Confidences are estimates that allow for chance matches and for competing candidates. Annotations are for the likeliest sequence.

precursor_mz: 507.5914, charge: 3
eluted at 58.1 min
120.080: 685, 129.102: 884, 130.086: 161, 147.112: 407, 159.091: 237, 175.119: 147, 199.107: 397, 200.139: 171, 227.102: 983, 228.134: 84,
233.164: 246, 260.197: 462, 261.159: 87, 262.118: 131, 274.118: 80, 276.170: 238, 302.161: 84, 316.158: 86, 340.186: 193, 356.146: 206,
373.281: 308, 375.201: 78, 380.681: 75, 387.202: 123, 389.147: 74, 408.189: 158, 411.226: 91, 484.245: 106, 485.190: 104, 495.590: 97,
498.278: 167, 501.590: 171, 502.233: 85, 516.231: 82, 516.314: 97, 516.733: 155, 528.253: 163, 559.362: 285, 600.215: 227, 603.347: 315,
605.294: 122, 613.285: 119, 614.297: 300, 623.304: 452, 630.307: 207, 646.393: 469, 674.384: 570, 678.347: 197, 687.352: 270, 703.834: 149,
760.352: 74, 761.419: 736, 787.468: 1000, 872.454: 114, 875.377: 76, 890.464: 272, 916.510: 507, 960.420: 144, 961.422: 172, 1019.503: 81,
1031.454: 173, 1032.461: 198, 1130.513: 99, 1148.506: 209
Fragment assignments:
147.112	y1 +K
260.197	y2 +L
373.281	y3 +I
559.362	y4 +W
646.393	y5 +S
761.419	y6 +D
890.464	y7 +E
1019.503	y8 +E
623.304	y10++ +PE
687.352	y11++ +K
276.170	b2 +FK
316.158	b5++ +PEE
760.352	b6 +E
380.681	b6++
875.377	b7 +D
129.102	y1-H2O
130.086	y1-NH3
872.454	y7-H2O
614.297	y10-H2O++
678.347	y11-H2O++
501.590	p-H2O+++
199.107	internal PE-CO
227.102	internal PE
274.118	internal SW
356.146	internal PEE
387.202	internal SWI
389.147	internal DSW
485.190	internal PEEE
502.233	internal DSWI
600.215	internal PEEED
120.080	imm. F
159.091	imm. W
Proposed sequence: FKPEEEDSWILK
P(correct): 0.99
Could also be: none
Modifications: none
Calculated mass: 1519.7559 Da
Mass error: -2.3 ppm
Matched intensity: 60%
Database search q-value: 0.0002
Measured neutral mass: 1519.752 Da

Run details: Organisms in this study: Yarrowia lipolytica and Rhodotorula toruloides. Recorded for this sample: strain: IFO0880; material: cells; method: label-free data-dependent acquisition, Orbitrap Fusion Lumos. The sample was digested using trypsin. Fragmentation by HCD.